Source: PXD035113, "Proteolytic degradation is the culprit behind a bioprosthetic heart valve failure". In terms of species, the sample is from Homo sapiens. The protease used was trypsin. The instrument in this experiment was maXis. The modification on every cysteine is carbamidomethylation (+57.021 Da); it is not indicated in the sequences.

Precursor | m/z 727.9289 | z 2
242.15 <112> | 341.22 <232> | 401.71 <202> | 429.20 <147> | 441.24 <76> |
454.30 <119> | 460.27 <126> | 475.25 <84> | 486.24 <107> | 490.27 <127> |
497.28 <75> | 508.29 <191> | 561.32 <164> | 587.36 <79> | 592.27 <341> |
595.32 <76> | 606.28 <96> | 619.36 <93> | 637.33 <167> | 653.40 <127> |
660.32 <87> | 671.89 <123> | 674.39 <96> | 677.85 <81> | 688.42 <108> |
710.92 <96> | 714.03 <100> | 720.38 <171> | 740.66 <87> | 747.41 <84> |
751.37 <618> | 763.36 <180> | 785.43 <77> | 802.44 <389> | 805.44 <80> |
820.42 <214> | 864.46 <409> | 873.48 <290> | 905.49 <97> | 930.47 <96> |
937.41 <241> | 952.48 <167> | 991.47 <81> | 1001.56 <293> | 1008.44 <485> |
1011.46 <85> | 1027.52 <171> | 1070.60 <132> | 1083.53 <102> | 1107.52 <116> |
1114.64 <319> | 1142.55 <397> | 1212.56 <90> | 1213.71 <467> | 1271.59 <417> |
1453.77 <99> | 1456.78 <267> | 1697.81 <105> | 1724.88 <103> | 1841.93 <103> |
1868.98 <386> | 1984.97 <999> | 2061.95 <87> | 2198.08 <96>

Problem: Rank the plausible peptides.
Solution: LQVLQAQLTWVR
Confidence in the match: 0.99

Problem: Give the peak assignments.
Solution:
* 1213.71 = y10
* 802.44 = y6
* 1114.64 = y9
* 1001.56 = y8
* 873.48 = y7
* 341.22 = b3
* 561.32 = y4
* 653.40 = b6
* 460.27 = y3
* 454.30 = b4
* 674.39 = y5
* 785.43 = y6-NH3